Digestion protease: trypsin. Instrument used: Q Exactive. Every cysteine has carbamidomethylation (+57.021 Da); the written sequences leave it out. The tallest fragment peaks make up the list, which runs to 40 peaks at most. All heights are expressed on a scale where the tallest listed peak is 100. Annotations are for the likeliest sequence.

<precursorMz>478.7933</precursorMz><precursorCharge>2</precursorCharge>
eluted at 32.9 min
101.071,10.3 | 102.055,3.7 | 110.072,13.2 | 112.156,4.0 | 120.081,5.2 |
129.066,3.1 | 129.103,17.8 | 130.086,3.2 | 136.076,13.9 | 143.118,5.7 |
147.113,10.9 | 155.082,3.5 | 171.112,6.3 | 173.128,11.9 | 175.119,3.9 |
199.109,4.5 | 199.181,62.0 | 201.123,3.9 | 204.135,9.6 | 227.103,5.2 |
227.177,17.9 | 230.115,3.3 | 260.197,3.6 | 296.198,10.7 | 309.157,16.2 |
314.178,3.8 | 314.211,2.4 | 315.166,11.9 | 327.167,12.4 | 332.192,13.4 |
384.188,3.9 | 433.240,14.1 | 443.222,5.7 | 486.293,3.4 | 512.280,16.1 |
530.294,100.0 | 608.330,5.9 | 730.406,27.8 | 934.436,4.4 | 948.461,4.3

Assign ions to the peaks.
y1 +K (147.11); y2 +G (204.14); y3 +Q (332.19); y4 +T (433.24); y5 +P (530.29); y7 +SI (730.41); b2 +II (227.18); b3 +S (314.21); y1-H2O (129.10); y1-NH3 (130.09); y3-NH3 (315.17); y5-H2O (512.28); b3-H2O (296.20); a2 (199.18); internal PT-CO (171.11); internal IS-CO (173.13); internal PT (199.11); internal IS (201.12); internal TQ (230.12); internal PTQ-H2O (309.16); internal PTQ (327.17); internal PTQG (384.19); imm(Q) (101.07)

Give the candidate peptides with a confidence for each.
IISIPTQGK
Confidence in the match: secure, 99%

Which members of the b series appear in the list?
b2 and b3.